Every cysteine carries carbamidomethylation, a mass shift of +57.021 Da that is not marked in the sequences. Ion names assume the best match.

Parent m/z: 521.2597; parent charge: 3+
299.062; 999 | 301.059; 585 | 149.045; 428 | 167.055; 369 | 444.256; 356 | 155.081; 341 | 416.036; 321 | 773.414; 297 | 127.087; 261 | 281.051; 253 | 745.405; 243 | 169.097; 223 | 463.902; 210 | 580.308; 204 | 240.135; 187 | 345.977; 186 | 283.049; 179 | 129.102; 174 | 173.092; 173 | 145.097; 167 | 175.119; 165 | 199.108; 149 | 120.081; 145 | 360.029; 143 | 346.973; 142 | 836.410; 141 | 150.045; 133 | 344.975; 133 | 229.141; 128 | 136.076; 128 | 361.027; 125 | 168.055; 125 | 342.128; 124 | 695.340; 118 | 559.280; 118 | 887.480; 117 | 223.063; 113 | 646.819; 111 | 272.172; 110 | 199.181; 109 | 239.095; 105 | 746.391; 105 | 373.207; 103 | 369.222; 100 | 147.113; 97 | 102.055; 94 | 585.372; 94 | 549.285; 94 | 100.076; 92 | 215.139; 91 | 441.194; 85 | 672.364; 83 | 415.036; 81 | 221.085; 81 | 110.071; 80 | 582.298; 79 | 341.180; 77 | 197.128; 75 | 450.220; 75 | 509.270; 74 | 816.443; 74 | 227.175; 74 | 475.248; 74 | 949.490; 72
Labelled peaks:
155.08 → b2-H2O
463.90 → y12+++
173.09 → b2
145.10 → a2
175.12 → y1
836.41 → y7
695.34 → y12++
646.82 → y11++
102.06 → immonium E
582.30 → y10++
475.25 → y8++
949.49 → y8
Ranked matches:
1. ATPEDVITESDKTR (90%)
PTMs: none | Molecular formula: C64H108N18O27 | Precursor mass error: -3.7 ppm | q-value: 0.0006 | Neutral mass: 1560.757 Da | Order not shown by the fragments: A1-T2, D5-V6, T8-T13

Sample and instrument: Digestion was done with trypsin. The fragmentation method was HCD, and the measurements were made on Q Exactive HF.